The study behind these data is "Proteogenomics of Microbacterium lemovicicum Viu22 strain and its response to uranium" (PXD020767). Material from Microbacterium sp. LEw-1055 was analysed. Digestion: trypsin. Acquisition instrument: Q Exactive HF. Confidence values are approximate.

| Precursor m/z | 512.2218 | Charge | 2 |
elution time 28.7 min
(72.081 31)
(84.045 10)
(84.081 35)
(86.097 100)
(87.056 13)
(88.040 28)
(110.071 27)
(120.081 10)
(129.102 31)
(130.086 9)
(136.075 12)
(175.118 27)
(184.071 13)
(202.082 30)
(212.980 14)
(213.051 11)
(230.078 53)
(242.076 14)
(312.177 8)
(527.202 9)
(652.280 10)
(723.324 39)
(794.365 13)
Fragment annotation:
527.202 → y6
723.324 → y8 +PV
794.365 → y9 +A
230.078 → b2 +ND
213.051 → b2-NH3
87.056 → a1
202.082 → a2
72.081 → immonium V
88.040 → immonium D
Putative IDs: {"NDAPVAEGASA with a sodium ion in place of a proton (+21.982 Da); the site is not settled": "40%", "something unlisted": "60%"}